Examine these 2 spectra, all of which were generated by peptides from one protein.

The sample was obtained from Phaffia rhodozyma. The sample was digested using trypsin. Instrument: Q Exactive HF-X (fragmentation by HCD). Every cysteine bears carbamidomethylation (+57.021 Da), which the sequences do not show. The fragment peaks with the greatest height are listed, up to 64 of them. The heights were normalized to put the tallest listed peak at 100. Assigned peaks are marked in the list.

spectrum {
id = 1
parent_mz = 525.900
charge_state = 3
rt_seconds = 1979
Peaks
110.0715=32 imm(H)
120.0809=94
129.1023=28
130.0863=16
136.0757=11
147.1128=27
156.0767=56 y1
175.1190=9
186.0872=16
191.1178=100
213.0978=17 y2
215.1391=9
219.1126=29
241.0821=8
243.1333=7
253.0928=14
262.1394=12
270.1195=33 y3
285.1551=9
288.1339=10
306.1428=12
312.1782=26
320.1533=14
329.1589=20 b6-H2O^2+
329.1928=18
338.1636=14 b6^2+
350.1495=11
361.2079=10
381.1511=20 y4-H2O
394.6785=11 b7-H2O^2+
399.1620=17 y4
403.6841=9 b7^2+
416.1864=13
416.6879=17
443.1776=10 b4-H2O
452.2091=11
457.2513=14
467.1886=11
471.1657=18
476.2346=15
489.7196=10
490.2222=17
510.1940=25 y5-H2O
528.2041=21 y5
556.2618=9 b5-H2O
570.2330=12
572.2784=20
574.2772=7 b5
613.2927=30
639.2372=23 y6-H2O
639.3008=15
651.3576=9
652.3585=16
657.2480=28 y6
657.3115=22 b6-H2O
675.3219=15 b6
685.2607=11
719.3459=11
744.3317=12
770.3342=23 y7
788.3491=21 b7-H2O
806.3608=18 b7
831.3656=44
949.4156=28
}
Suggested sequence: EGHHLTMLEEEGGH
Match probability: 99%
Probable co-eluting peptide: AFSMHDVDK, 2+, precursor 525.24. Ions: y1 = 147.1128, b2 = 219.1126, y2 = 262.1394, b3 = 306.1428, y3 = 361.2079, y4 = 476.2346, y5 = 613.2927, y6 = 744.3317, y7 = 831.3656

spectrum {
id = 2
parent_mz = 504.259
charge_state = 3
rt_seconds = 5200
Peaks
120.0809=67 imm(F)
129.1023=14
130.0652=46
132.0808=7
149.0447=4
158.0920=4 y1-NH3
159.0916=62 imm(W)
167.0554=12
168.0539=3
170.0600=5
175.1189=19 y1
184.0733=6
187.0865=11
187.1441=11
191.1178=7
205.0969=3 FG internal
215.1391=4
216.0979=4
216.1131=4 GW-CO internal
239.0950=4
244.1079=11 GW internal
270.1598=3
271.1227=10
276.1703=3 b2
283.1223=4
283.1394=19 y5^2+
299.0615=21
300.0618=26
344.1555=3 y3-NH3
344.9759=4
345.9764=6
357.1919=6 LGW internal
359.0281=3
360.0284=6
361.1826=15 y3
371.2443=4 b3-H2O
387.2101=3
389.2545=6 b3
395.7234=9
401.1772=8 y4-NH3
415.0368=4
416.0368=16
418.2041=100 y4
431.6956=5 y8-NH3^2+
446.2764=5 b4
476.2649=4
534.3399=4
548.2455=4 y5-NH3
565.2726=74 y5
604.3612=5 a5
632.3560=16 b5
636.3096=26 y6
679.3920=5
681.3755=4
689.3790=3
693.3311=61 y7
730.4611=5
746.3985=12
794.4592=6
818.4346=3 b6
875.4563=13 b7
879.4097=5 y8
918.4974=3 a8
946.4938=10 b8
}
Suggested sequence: KFLGWWGAFGGER
Match probability: 99%

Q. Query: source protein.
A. Cytochrome b-c1 complex subunit 8 (A0A0F7SN78).

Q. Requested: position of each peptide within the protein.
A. KFLGWWGAFGGER (16-28), EGHHLTMLEEEGGH (92-105).

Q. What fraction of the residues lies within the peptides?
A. 26% of the sequence (27 out of 105 residues).